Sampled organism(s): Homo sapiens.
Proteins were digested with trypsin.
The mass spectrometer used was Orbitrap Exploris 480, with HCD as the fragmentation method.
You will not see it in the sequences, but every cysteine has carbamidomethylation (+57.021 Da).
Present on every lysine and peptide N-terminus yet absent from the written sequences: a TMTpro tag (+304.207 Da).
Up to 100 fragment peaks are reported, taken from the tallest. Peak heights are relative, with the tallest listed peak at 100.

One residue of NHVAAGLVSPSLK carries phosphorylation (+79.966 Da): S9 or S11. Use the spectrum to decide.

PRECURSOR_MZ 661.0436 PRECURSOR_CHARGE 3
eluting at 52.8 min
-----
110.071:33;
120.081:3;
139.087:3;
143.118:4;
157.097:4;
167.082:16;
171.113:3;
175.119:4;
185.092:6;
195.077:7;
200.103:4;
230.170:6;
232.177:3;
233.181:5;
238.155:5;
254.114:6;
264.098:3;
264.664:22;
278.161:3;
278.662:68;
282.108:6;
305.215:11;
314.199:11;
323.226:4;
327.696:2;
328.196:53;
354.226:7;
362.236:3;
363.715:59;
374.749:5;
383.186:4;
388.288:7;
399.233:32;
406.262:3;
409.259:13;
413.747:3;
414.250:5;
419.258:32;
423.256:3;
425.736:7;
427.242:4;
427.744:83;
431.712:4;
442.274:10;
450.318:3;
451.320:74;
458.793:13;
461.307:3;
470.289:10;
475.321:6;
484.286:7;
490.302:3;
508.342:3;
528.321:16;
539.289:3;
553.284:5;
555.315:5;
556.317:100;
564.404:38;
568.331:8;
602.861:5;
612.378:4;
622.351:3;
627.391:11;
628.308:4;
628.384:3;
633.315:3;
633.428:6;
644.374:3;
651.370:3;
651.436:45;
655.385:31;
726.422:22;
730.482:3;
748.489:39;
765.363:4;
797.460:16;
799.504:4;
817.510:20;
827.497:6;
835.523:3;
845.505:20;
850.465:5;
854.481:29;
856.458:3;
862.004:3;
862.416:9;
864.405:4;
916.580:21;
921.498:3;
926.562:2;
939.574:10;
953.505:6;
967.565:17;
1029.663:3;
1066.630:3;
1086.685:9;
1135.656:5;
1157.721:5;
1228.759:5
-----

The modification is placed on S9, which gives NHVAAGLVS(ph)PSLK. Compatible with y4²⁺ at 374.749, y3 at 651.436 and y4 at 748.489: S9. Not compatible: S11.

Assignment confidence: near certain, 99%
Matched peaks: 451.320 -> y1, 564.404 -> y2, 651.436 -> y3, 748.489 -> y4, 374.749 -> y4²⁺, 419.258 -> b1, 556.317 -> b2, 278.662 -> b2²⁺, 655.385 -> b3, 328.196 -> b3²⁺, 726.422 -> b4, 363.715 -> b4²⁺, 797.460 -> b5, 399.233 -> b5²⁺, 854.481 -> b6, 427.744 -> b6²⁺, 967.565 -> b7, 484.286 -> b7²⁺, 1066.630 -> b8, 633.428 -> y3-H2O, 730.482 -> y4-H2O, 817.510 -> y5-H3PO4, 409.259 -> y5-H3PO4²⁺, 916.580 -> y6-H3PO4, 458.793 -> y6-H3PO4²⁺, 1029.663 -> y7-H3PO4, 555.315 -> y7-H2O²⁺, 1086.685 -> y8-H3PO4, 1157.721 -> y9-H3PO4, 1228.759 -> y10-H3PO4, 539.289 -> b2-NH3, 1135.656 -> b9-H3PO4, 568.331 -> b9-H3PO4²⁺, 528.321 -> a2, 627.391 -> a3, 939.574 -> a7, 628.384 -> parent-H3PO4³⁺, 143.118 -> int. VA-CO, 157.097 -> int. PS-CO, 167.082 -> int. PS-H2O, 171.113 -> int. VA, 185.092 -> int. PS, 200.103 -> int. AAG, 110.071 -> immonium H, 305.215 -> cleaved tag